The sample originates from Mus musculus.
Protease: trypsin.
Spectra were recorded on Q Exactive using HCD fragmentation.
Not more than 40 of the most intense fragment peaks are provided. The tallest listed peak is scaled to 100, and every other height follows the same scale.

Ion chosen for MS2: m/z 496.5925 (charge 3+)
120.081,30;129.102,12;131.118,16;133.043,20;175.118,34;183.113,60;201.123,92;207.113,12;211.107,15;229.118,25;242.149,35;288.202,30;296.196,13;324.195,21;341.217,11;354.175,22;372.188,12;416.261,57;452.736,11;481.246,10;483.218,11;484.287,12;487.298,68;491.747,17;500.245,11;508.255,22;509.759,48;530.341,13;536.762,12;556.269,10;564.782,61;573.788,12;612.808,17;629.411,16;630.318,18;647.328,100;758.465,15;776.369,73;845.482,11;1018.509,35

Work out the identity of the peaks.
133.043 Imm-C(cam), 175.118 y1, 201.123 a2, 211.107 b2-H2O, 229.118 b2, 242.149 internal-IQ, 288.202 y2, 324.195 b3-H2O, 341.217 internal-VIQ, 354.175 internal-K(gg)E-H2O, 372.188 internal-K(gg)E, 416.261 y3, 484.287 internal-IQK(gg), 487.298 y4, 500.245 internal-QK(gg)E, 509.759 y7++, 536.762 b8++, 564.782 y8-H2O++, 573.788 y8++, 647.328 y5, 776.369 y6, 1018.509 y7

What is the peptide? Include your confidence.
EVIQK(gg)EC(cam)AQIR (secure)

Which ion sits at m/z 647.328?
That peak, m/z 647.328, is y5: the last 5 residues (CAQIR), charge 1+.

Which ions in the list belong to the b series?
b2 and b8.

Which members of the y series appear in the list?
y1, y2, y3, y4, y5, y6, y7 and y8.